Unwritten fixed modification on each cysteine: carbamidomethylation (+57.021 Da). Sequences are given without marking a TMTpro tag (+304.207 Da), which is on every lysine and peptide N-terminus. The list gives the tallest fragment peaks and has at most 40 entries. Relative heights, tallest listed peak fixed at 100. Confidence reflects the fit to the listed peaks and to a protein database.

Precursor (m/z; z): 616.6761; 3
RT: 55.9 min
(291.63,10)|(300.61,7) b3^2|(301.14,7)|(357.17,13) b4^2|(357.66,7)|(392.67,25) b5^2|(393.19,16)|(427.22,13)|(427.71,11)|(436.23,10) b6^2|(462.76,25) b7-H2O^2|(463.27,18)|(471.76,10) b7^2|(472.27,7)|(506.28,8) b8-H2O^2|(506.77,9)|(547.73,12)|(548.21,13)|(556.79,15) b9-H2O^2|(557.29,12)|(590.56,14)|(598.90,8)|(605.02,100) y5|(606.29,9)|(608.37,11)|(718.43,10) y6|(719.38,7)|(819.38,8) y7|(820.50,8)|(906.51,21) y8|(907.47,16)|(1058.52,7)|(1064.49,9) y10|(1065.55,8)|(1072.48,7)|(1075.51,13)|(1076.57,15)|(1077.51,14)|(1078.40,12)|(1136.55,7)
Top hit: GHTLASASTLDTTIR (99%)
Elemental formula: C72[13C]7H135N21[15N]2O27
Precursor error: -0.5 ppm
Share of listed intensity explained: 47%
Measured neutral mass: 1847.006 Da
Residues the ladder does not order: G1-T3, D11-R15

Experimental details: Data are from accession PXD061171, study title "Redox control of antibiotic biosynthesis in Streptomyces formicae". This sample is of Streptomyces formicae origin. Protease used: trypsin. Fragmentation by CID; spectra measured on Orbitrap Eclipse. Fragment masses are of low resolution, good to about 0.5 m/z.